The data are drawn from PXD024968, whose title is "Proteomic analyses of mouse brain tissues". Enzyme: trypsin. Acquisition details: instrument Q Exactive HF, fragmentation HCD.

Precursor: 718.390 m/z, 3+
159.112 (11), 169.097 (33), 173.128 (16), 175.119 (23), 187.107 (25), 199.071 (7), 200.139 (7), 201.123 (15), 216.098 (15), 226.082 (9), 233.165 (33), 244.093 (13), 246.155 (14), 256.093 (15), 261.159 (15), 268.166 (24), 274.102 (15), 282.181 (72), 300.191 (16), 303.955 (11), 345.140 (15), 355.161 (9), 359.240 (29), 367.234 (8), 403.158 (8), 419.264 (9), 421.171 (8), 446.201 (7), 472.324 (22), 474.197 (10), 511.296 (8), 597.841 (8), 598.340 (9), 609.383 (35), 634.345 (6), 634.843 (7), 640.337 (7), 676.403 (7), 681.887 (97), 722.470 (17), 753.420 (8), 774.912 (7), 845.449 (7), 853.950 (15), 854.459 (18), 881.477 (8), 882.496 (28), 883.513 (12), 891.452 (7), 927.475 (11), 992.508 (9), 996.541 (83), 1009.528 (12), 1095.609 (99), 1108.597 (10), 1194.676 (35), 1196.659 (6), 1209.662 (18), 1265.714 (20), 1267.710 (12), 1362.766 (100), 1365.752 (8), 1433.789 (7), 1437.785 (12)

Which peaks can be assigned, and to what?
175.119 y1
246.155 y2
359.240 y3
472.324 y4
609.383 y5
722.470 y6
882.496 y7
996.541 y8
1095.609 y9
1194.676 y10
597.841 y10^2+
1265.714 y11
1362.766 y12
681.887 y12^2+
774.912 y14^2+
853.950 y16^2+
187.107 b2
300.191 b3
169.097 b2-H2O
282.181 b3-H2O
159.112 a2
173.128 SL-CO internal
201.123 SL internal
233.165 LF-CO internal
256.093 GTD-H2O internal
261.159 LF internal
268.166 PAV internal
274.102 GTD internal
345.140 GTDA internal
355.161 DAPA internal
367.234 PAVV internal
421.171 FGTD internal
598.340 y10^2+ isotope
854.459 y16^2+ isotope

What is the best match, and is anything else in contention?
VSLFGTDAPAVVNC[+57.0215]LHILAR
Confidence in the match: confident
Probably mixed in: NENTFLDLTVQQIEHLNK (3+, m/z 719.37): b2 244.093, y4 511.296, y5 640.337, y6 753.420, y7 881.477, y10 1209.662